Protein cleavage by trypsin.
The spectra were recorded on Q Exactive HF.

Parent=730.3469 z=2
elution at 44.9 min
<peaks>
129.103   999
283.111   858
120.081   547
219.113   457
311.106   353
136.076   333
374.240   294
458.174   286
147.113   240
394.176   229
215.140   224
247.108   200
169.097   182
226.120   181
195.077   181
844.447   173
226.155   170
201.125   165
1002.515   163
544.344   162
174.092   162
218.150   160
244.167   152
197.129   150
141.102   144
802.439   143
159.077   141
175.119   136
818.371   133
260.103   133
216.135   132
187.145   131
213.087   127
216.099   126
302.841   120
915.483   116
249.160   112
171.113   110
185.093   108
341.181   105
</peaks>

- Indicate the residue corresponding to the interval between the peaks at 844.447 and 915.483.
  The spacing comes out at 71.036. That corresponds to alanine (A), residue mass 71.037.

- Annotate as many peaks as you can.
  immonium F (120.081), y1-H2O (129.103), immonium Y (136.076), y1 (147.113), internal-SA (159.077), internal-GI (171.113), y2-NH3 (201.125), internal-SAG (216.099), y2 (218.150), b2-CH4SO (247.108), a2 (283.111), b2 (311.106), y4 (374.240), b3-CH4SO (394.176), b3 (458.174), y6 (544.344), y10 (844.447), y11 (915.483), y12 (1002.515)

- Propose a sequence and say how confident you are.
  M(+15.99)YFSAGDGAGIGVAK (confidence 99%)

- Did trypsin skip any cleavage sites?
  None present.